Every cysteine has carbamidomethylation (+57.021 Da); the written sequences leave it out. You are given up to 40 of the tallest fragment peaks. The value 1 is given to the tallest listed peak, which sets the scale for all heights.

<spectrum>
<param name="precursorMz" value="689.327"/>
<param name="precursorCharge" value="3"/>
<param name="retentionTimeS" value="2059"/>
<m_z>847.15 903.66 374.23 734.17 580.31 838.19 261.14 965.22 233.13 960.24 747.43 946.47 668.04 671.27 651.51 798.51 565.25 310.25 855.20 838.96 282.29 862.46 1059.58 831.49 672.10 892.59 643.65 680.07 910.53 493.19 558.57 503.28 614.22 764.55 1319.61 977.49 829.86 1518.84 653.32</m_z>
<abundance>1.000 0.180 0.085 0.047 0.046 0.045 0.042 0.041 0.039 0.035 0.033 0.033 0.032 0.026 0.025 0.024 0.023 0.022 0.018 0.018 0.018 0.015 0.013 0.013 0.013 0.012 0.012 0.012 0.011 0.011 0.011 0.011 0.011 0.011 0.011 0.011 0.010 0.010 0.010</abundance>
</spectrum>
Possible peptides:
1. M(ox)LIPEAFRDDDLMEQAR: 99%
Formula: C87H140N24O30S2
Cleavages seen: 11 of 16
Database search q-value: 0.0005
Observed mass: 2064.959 Da
What each peak is: 233.13 = a2+, 261.14 = b2+, 374.23 = y3+ or b3+, 503.28 = y4+, 565.25 = y14+++, 651.51 = b11-H2O++, 671.27 = b6+, 672.10 = b6+ iso1, 734.17 = y12++, 747.43 = y6+, 798.51 = y13++, 847.15 = y14++ or b14++, 862.46 = y7+, 903.66 = y15++, 946.47 = b16++, 960.24 = y16++, 977.49 = y8+, 1319.61 = b11+

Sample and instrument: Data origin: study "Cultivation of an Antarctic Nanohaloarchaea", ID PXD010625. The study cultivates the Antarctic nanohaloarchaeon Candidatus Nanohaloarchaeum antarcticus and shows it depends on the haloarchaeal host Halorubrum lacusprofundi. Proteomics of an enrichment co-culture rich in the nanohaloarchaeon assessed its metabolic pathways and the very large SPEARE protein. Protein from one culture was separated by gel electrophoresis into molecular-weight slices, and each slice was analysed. Sample details: run type: fraction series; organism: Candidatus Nanohaloarchaeum antarcticus with Halorubrum lacusprofundi (enrichment co-culture); material: cells (whole cell protein extract); extract: SDS-PAGE gel slice, in-gel trypsin digest; fraction: gel slice 175-315 kDa. The protease used was trypsin. For these measurements the instrument was Orbitrap Fusion Lumos. Fragments were measured at unit resolution, so match them within 0.5 m/z.